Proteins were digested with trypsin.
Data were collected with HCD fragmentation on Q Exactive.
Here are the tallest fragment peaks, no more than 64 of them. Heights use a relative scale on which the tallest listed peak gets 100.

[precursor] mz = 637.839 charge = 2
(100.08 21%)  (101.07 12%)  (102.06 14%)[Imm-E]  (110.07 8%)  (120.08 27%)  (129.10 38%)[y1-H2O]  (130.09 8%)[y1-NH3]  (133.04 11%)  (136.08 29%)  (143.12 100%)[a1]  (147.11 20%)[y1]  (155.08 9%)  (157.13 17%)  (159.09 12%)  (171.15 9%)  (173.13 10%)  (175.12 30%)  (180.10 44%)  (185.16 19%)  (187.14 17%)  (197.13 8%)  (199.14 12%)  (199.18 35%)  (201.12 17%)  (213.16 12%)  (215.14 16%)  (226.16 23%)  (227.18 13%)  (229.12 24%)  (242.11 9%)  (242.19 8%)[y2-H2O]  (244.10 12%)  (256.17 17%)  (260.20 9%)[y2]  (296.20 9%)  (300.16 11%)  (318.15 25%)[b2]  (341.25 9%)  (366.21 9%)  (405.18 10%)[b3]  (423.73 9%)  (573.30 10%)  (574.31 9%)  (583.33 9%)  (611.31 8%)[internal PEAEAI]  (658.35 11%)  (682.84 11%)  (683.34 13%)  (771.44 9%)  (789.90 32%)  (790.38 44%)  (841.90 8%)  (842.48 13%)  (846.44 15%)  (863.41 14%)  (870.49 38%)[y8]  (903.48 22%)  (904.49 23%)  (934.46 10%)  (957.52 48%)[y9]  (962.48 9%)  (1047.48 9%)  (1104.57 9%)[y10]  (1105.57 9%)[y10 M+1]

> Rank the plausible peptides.
(cam)-LM(ox)SPEAEAILK, 85%

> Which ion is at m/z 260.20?
m/z 260.20 is identified as y2, representing the last 2 residues (LK), charge 1+.

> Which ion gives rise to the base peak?
The peak at m/z 143.12 is the ion a1, which here means the first residue (L), charge 1+, minus CO.

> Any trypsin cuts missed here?
The peptide contains none.

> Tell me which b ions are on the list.
b2 and b3.